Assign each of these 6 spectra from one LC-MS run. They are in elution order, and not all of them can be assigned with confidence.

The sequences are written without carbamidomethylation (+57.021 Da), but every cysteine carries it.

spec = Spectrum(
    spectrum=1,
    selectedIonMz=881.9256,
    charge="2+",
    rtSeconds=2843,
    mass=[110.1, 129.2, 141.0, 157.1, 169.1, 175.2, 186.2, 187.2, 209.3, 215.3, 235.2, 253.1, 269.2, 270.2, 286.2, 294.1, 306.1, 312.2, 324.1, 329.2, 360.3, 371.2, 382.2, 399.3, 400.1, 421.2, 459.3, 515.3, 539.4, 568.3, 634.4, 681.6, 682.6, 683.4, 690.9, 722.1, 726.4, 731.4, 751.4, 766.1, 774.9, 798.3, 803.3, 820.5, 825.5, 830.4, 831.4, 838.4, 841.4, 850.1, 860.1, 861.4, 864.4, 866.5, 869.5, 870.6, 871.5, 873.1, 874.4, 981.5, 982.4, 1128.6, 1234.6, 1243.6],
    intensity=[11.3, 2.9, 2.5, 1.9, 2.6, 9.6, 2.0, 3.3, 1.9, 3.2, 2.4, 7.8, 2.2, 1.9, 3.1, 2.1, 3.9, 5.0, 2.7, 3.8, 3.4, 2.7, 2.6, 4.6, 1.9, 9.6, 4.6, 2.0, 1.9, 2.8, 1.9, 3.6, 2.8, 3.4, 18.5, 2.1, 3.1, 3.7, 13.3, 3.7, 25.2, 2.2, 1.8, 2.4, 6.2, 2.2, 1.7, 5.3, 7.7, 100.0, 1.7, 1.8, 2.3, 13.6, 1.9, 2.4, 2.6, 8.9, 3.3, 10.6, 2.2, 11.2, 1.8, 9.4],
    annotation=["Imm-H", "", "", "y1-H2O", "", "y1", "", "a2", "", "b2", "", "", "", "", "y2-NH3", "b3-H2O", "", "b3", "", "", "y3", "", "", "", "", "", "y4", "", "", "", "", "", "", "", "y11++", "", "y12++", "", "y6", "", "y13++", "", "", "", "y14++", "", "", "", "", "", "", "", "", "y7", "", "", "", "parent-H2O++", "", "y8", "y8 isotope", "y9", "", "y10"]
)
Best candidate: ITPAHDFN[Deamidated]DYEVGKR - confident
Observed mass: 1761.837 Da

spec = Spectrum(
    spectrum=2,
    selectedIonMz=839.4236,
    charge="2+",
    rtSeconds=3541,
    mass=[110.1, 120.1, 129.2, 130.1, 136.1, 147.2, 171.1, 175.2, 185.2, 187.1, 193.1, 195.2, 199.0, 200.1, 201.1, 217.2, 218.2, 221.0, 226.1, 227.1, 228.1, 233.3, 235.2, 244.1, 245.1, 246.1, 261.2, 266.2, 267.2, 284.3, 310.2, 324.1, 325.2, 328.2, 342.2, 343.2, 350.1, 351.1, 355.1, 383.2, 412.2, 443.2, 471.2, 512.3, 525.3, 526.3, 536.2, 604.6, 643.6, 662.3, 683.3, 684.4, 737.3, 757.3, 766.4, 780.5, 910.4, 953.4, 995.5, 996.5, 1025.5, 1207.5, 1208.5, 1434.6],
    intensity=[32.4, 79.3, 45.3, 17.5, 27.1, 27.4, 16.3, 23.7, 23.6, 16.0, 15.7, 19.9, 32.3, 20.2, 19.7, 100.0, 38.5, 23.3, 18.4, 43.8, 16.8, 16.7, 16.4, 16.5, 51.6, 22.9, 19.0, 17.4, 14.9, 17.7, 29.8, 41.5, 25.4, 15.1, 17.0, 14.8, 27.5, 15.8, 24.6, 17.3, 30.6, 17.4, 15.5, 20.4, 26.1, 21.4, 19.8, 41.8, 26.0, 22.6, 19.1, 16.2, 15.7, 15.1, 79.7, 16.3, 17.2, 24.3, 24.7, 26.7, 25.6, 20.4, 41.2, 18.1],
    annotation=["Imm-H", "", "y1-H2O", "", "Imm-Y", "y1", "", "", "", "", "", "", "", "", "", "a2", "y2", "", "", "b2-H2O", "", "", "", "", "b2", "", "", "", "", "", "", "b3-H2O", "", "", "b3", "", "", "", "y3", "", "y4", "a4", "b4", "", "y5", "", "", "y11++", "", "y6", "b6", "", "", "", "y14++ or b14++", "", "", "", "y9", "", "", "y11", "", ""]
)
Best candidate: FPPEPN[Deamidated]GYLHIGHAK - probable
Observed mass: 1676.833 Da

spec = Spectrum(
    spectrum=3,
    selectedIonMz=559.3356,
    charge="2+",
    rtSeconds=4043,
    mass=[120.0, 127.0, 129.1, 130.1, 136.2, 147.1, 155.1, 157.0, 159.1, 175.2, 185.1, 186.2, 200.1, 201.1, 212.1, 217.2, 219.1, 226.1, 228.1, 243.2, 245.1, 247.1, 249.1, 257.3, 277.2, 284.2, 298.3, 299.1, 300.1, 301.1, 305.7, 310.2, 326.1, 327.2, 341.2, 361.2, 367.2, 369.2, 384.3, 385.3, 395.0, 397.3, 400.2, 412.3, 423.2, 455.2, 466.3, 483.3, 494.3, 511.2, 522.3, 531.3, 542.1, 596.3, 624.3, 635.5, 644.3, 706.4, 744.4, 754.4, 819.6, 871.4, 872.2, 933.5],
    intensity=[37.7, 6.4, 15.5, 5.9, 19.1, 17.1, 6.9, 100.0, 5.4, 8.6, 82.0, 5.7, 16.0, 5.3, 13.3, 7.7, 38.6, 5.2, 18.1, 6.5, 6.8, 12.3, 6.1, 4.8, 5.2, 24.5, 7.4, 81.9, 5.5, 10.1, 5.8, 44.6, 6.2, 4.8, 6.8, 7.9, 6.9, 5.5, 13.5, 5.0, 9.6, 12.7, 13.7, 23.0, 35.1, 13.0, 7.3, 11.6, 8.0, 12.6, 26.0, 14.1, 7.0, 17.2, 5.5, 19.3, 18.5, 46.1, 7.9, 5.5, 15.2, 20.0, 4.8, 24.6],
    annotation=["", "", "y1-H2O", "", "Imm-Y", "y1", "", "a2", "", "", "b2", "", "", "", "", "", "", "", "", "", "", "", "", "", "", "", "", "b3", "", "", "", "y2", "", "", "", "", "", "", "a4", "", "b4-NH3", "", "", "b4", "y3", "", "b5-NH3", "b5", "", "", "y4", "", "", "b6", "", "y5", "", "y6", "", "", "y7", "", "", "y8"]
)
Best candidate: [Delta:H(2)C(2)]-SANIALVLYK - likely
Observed mass: 1116.657 Da

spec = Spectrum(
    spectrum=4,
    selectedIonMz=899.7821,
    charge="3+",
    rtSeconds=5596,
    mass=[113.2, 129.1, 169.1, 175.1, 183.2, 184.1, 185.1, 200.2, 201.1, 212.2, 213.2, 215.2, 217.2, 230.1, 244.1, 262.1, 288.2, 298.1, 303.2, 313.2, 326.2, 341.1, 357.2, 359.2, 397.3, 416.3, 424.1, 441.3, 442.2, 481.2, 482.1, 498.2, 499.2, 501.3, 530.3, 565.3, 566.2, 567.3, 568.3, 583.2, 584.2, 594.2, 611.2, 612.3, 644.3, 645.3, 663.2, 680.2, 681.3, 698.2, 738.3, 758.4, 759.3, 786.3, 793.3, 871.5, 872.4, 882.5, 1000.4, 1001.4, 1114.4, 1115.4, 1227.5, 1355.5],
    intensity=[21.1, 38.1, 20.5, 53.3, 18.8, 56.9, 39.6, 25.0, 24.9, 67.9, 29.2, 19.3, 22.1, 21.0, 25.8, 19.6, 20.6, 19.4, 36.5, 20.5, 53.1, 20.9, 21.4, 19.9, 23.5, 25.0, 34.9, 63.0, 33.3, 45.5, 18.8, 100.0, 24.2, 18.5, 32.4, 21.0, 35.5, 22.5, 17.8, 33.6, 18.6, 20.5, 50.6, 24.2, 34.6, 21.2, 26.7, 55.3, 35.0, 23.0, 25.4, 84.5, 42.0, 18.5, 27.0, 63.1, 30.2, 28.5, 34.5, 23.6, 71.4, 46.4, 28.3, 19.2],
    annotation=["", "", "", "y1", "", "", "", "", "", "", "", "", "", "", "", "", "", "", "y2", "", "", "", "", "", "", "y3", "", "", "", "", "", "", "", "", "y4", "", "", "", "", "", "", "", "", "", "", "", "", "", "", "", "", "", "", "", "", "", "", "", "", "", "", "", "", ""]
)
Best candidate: QLYKQQQSVSGVNLDEEYGNLQR via the M+1 peak - unlikely
Observed mass: 2696.324 Da (M+1 peak)

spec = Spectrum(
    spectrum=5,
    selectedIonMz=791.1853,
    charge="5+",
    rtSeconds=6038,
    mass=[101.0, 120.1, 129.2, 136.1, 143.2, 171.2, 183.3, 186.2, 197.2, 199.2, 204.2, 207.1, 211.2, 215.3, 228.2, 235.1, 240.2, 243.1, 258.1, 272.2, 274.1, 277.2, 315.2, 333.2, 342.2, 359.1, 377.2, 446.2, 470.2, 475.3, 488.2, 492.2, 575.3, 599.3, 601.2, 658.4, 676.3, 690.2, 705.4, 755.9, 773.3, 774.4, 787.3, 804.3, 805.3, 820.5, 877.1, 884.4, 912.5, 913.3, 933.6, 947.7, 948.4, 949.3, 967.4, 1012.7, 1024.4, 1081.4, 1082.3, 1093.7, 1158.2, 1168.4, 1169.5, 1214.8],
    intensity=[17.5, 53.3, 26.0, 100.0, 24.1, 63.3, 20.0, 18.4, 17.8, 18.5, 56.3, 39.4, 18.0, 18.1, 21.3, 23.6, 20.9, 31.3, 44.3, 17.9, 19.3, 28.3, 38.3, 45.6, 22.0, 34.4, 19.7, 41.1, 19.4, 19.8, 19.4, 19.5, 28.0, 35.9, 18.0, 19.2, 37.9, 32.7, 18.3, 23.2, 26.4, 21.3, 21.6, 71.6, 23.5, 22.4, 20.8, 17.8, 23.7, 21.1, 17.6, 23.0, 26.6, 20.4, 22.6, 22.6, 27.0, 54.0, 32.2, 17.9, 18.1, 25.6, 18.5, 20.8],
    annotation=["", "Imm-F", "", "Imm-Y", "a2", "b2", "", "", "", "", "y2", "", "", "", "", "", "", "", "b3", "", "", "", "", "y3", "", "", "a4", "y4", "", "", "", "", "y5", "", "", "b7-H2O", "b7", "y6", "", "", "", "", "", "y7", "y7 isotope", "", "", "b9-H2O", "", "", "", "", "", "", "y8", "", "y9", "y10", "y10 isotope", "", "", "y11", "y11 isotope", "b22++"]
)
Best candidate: IGSFEAALLAYVDRDHAPLMQEINQSGGYNDEIEGK via the M+1 peak - probable
Observed mass: 3950.890 Da (M+1 peak)

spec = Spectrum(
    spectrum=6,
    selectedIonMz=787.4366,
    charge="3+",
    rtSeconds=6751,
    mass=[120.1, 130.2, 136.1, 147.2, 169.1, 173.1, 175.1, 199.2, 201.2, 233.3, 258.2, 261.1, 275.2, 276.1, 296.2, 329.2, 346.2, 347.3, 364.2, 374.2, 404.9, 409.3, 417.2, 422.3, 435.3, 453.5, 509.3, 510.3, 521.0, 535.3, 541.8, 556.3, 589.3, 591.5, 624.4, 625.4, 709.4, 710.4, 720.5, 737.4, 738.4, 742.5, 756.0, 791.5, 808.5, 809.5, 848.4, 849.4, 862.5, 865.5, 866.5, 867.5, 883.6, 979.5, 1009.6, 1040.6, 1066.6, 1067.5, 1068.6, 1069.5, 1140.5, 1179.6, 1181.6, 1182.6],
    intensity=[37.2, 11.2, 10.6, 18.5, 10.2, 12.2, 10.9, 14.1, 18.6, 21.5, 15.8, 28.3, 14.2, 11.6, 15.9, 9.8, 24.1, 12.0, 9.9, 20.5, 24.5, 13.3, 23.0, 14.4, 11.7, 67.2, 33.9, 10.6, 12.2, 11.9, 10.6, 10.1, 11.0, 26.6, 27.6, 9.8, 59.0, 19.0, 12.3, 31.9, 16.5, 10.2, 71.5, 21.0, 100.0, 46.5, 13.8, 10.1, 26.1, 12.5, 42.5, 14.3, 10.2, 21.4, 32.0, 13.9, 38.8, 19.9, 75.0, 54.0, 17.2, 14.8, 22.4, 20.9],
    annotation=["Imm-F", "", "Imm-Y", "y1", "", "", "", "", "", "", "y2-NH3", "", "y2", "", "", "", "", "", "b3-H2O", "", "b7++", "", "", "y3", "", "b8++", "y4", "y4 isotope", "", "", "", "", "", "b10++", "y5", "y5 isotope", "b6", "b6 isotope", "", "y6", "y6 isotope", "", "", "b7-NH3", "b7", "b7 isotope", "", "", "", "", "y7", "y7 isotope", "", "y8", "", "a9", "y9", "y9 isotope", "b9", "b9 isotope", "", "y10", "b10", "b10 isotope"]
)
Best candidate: RPQVLDVPYLLSIQ[Deamidated]LDSFQK - probable
Observed mass: 2359.288 Da

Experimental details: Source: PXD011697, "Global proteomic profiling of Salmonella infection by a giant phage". The sample was taken from Salmonella phage SPN3US. The sample: material: cells; medium: M9CA medium with glucose. enzyme=trypsin. Acquired on Orbitrap Fusion Lumos. Fragment m/z values are accurate only to about 0.5.